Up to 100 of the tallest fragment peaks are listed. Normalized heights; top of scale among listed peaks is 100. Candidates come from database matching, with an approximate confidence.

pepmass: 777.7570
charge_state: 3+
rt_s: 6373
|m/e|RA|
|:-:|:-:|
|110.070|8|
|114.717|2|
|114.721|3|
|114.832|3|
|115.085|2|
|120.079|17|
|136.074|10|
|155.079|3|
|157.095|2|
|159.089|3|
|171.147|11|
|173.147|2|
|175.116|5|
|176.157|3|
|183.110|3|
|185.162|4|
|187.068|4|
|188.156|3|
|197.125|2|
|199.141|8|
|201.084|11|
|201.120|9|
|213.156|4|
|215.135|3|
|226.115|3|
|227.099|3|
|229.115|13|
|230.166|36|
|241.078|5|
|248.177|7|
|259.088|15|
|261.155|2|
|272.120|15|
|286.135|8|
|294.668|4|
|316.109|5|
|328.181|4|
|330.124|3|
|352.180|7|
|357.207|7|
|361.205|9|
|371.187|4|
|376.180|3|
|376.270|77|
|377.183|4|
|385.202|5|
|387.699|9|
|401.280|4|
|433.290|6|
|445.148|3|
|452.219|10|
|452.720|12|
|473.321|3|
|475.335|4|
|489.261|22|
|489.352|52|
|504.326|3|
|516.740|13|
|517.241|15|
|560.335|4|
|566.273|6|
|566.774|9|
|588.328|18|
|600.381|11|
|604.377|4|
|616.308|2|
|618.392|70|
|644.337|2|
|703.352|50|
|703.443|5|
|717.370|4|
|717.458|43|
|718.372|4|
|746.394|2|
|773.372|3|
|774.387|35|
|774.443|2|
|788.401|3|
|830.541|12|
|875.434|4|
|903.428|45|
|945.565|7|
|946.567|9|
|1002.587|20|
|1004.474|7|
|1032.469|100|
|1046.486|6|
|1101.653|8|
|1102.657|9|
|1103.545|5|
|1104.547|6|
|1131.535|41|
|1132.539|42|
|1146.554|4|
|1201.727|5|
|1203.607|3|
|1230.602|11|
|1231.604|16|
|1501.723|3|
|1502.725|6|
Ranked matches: {"[TMT6plex]-MQVN[Deamidated]AEEVVVGDLVEIK[TMT6plex]": "near certain"}
Molecular formula: C97[13C]8H177N21[15N]2O33S
Intensity explained: 78%
Bond coverage: 16 of 16
Source protein: Sodium/potassium-transporting ATPase subunit alpha-3 (Atp1a3, Q6PIC6)
Organism: Mus musculus
Interpreted peaks:
| m/z | ion |
|---|---|
| 1032.469 | b7 |
| 376.270 | y1 |
| 618.392 | y3 |
| 489.352 | y2 |
| 703.352 | b4 |
| 903.428 | b6 |
| 717.458 | y4 |
| 1132.539 | b8 13C |
| 1131.535 | b8 |
| 230.166 | cleaved tag |
| 774.387 | b5 |
| 489.261 | b2 |
| 1002.587 | y7 |
| 588.328 | b3 |
| 1231.604 | b9 13C |
| 272.120 | VGD internal |
| 259.088 | EE internal |
| 229.115 | EV internal |
| 830.541 | y5 |
| 1230.602 | b9 |
| 600.381 | y3-H2O |
| 201.084 | AE internal |
| 171.147 | VV-CO internal |
| 201.120 | EV-CO internal |
| 361.205 | b1 |
| 1102.657 | y8 13C |
| 199.141 | VV internal |
| 1101.653 | y8 |
| 286.135 | VN[Deamidated]A internal |
| 1004.474 | a7 |
| 945.565 | y6 |
| 1104.547 | a8 13C |
| 1502.725 | b12 13C |
| 385.202 | VGDL internal |
| 1103.545 | a8 |
| 316.109 | N[Deamidated]AE internal |
| 241.078 | EE-H2O internal |
| 185.162 | LV-CO internal |
| 560.335 | a3 |
| 371.187 | VVGD internal |
| 213.156 | LV internal |
| 328.181 | EVV internal |
| 875.434 | a6 |
| 187.068 | N[Deamidated]A internal |
| 1501.723 | b12 |
| 330.124 | AEE internal |
| 445.148 | N[Deamidated]AEE internal |
| 746.394 | a5 |
| 157.095 | VG internal |

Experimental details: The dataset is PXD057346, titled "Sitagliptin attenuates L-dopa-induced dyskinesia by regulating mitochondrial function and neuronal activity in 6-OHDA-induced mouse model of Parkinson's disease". Source species: Mus musculus. Experimental condition: run type: fraction series; material: striatum; mixed conditions: vehicle + L-dopa and sitagliptin + L-dopa; fraction: fraction 11. Proteins were subjected to digestion with trypsin. The instrument was Orbitrap Exploris 240, and the fragmentation method was HCD.